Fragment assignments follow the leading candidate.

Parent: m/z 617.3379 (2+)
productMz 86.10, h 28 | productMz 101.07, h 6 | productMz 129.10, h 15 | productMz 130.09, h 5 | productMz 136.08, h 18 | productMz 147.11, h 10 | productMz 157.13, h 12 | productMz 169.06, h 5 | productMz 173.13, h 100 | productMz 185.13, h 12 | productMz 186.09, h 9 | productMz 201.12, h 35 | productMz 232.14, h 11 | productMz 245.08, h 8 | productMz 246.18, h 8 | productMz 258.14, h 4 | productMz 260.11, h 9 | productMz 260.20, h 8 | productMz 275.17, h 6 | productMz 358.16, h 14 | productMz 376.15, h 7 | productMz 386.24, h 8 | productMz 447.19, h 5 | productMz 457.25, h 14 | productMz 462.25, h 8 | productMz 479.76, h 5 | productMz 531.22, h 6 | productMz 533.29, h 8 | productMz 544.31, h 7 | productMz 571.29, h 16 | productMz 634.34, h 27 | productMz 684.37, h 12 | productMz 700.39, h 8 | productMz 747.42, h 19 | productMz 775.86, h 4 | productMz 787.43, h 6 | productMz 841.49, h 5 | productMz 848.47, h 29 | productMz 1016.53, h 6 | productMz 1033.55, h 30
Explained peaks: 147.11 (y1+ +K), 246.18 (y2+ +V), 462.25 (y4+ +SE), 533.29 (y5+ +A), 634.34 (y6+ +T), 747.42 (y7+ +L), 848.47 (y8+ +T), 1033.55 (y10+ +GQ), 201.12 (b2+ +SL), 258.14 (b3+ +G), 129.10 (y1-H2O+), 130.09 (y1-NH3+), 479.76 (y9-H2O++), 1016.53 (y10-NH3+), 173.13 (a2+), 186.09 (int. GQ), 86.10 (immonium L/I), 101.07 (immonium Q)
Suggested sequence: SLGQTLTASEVK (confidence 99%)
Modified residues: none
Precursor mass error: +0.0 ppm
Share of listed intensity explained: 64%
Cleavages seen: 9 of 11
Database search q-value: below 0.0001
Neutral mass: 1232.661 Da

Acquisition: Organism: Maribacter sp. MAR_2009_72. Experimental condition: strain: MAR_2009_72 (DSM 29384); material: cells; medium: HaHa_100V with 0.3 g/L casamino acids; treatment: galactose; dose: 2 g/L; time: harvest at OD600 0.25. The proteins were cleaved with trypsin. Instrument used: Q Exactive HF. Fragmentation used: HCD.